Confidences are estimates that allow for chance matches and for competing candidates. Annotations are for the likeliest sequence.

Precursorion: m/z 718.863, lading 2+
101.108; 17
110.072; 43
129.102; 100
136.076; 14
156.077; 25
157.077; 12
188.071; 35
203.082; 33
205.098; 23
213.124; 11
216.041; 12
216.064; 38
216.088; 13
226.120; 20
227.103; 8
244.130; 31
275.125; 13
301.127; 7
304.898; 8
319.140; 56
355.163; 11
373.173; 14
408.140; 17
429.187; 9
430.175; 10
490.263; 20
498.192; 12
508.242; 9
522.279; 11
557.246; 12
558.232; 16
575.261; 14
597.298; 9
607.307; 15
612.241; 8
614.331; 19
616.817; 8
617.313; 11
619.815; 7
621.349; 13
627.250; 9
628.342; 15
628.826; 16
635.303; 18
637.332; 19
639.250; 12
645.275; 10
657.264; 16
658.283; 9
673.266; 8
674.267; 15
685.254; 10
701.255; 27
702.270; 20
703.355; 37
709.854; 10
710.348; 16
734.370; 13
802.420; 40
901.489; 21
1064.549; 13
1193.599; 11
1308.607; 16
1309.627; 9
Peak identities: 319.140 [y2 +HY], 575.261 [y4 +QQ], 703.355 [y5 +K], 802.420 [y6 +V], 901.489 [y7 +V], 1064.549 [y8 +Y], 1193.599 [y9 +E], 597.298 [y9++], 1308.607 [y10 +D], 244.130 [b2 +KD], 373.173 [b3 +E], 635.303 [b5 +YV], 734.370 [b6 +V], 301.127 [y2-H2O], 429.187 [y3-H2O], 430.175 [y3-NH3], 557.246 [y4-H2O], 558.232 [y4-NH3], 226.120 [b2-H2O], 227.103 [b2-NH3], 355.163 [b3-H2O], 619.815 [b10-NH3++], 101.108 [a1], 607.307 [a5], 709.854 [precursor-H2O++], 710.348 [precursor-NH3++], 408.140 [internal DEY], 522.279 [internal KQQH], 110.072 [Imm-H], 136.076 [Imm-Y]
Candidate sequences:
  KDEYVVKQQHY 99%
Modifications: none; Formula: C65H97N17O20; Share of listed intensity explained: 47%; Bond coverage: 8 of 10; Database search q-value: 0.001; Species: Hermetia illucens; Measured neutral mass: 1435.711 Da; Order taken from the database: H10-Y11

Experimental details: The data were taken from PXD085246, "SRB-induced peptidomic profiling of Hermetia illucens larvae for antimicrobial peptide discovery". Sample: Hermetia illucens. The study looks for antimicrobial peptides that black soldier fly larvae make when challenged with the sulfate-reducing bacterium Desulfovibrio vulgaris. Fifth-instar larvae injected with D. vulgaris were compared with untreated control larvae by peptidomics, and upregulated peptides were screened as antimicrobial candidates. Recorded for this sample: material: whole larvae; time: fifth-instar larvae, 24 h after challenge; treatment: untreated control; extract: 8 M urea lysate, ultrafiltration filtrate (peptides). Prep note: protease digestion skipped. The spectra come from Q Exactive HF-X, and fragmentation was by HCD.